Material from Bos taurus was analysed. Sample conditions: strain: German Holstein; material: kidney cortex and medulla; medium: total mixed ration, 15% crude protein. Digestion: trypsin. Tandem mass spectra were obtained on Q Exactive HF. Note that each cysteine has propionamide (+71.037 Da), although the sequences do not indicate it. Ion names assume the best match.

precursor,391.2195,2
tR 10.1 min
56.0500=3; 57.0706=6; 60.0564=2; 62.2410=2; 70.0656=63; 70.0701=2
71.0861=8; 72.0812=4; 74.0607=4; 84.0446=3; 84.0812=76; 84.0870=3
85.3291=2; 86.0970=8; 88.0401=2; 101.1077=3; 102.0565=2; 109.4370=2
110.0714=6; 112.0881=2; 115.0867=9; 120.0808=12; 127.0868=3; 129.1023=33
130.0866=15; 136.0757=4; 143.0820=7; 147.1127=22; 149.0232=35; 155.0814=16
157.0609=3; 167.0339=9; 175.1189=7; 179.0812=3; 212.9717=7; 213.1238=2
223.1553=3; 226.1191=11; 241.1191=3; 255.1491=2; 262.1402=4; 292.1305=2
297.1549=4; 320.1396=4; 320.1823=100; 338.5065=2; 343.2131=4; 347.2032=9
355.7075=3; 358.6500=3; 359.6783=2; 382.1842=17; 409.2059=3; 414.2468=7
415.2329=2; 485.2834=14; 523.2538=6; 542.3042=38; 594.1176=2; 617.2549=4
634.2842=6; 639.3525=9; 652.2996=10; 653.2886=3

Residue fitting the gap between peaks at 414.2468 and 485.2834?
Gap of 71.0366 observed, consistent with residue mass 71.0371 for alanine (A).

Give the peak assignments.
320.1823 y7^2+, 70.0656 immonium P, 542.3042 y6, 485.2834 y5, 226.1191 int. APG, 115.0867 a2, 639.3525 y7, 414.2468 y4, 175.1189 y1, 143.0820 b2, 343.2131 y3, 297.1549 b4, 112.0881 immonium R-17, 255.1491 y2-17

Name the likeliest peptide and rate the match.
AAPGAAAPR
Est. probability: 99%